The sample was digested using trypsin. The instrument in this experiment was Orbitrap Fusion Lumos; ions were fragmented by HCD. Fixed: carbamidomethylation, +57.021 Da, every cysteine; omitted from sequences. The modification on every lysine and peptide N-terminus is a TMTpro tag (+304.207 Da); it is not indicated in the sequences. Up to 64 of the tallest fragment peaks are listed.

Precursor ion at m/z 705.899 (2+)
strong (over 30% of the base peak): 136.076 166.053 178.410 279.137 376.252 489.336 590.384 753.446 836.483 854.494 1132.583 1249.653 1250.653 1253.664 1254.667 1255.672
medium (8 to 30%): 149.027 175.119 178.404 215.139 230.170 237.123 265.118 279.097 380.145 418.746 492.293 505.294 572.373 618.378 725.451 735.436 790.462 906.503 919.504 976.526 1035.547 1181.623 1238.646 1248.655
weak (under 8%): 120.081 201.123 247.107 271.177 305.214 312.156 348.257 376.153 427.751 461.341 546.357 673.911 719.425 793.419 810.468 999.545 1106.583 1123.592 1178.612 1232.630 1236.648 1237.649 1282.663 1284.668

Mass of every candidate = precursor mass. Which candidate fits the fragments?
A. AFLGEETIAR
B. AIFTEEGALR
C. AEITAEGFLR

Answer: C
The b and y ions that match come to 3 for A, 5 for B and 13 for C.

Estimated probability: 99%
Labelled peaks: y1 (175.119), y4 (492.293), y7 (793.419), y8 (906.503), y9 (1035.547), b1 (376.252), b2 (505.294), b3 (618.378), b4 (719.425), b5 (790.462), b6 (919.504), b7 (976.526), b8 (1123.592), y2-NH3 (271.177), a1 (348.257), a3 (590.384), imm. F (120.081), tag ion (305.214)